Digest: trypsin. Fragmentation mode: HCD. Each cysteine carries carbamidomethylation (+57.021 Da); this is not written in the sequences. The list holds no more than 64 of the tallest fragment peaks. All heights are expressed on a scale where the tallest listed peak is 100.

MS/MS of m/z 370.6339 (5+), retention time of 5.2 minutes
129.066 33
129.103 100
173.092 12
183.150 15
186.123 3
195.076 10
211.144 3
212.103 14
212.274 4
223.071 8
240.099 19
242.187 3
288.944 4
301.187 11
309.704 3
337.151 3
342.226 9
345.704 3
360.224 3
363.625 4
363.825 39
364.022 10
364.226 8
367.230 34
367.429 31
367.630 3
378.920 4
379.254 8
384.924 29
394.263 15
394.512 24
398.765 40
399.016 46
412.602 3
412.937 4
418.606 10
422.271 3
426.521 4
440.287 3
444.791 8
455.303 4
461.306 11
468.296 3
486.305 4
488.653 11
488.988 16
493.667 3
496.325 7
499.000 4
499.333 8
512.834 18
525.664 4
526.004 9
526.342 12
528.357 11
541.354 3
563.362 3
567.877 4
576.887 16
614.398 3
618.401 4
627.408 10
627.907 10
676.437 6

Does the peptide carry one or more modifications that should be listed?
Modifications to report: none.

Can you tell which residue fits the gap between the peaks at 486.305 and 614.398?
Gap 128.093: lysine (K), residue mass 128.095.

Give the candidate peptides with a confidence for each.
EQPLKTPGKKKKGKPGK
Match confidence: confident, 99%

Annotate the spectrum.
[(129.103, "y1-18"), (186.123, "y2-18"), (240.099, "b2-18"), (301.187, "y3"), (337.151, "b3-18"), (367.230, "p-17^5"), (367.429, "p-17^5+i"), (367.630, "p-17^5+2i"), (384.924, "y11^3"), (418.606, "y12^3"), (440.287, "int PLKT"), (461.306, "y13^3"), (486.305, "y5"), (499.000, "y14^3"), (528.357, "y10^2"), (576.887, "y11^2"), (614.398, "y6"), (618.401, "y12-18^2"), (627.408, "y12^2"), (627.907, "y12^2+i")]

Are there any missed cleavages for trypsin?
Total missed: 5 (after K5, K9, K10, K11 and K12).